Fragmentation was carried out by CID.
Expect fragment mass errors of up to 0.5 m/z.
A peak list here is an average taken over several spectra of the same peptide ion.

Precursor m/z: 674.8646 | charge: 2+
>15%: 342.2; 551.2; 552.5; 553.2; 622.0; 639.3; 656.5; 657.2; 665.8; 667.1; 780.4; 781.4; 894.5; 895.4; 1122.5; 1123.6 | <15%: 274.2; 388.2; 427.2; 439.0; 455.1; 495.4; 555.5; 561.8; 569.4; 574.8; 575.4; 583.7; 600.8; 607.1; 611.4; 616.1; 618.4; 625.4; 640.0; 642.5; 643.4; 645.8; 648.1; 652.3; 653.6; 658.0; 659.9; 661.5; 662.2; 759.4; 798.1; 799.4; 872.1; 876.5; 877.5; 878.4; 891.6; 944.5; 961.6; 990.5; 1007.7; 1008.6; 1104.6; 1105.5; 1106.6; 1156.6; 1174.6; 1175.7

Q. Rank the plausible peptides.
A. IIDLNTQYNVR - 99%

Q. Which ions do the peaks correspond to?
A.
  274.2 y2
  388.2 y3
  551.2 y4
  780.4 y6
  894.5 y7
  1122.5 y9
  561.8 y9²⁺
  618.4 y10²⁺
  342.2 b3
  569.4 b5
  961.6 b8
  1174.6 b10
  876.5 y7-H2O
  990.5 y8-NH3
  1104.6 y9-H2O
  1105.5 y9-NH3
  652.3 b6-H2O
  944.5 b8-NH3
  1156.6 b10-H2O
  427.2 a4
  665.8 prec-H2O²⁺
  895.4 y7 isotope
  1106.6 y9-NH3 isotope
  1123.6 y9 isotope
  1175.7 b10 isotope

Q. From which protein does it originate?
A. Pre-mRNA-splicing factor cwf11 (cwf11, O94508), residues 1039 to 1049.

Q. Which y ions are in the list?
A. y2, y3, y4, y6, y7, y9 and y10.

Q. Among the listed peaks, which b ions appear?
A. b3, b5, b8 and b10.

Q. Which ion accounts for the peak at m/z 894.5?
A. The peak at m/z 894.5 is y7: the last 7 residues (NTQYNVR), charge 1+.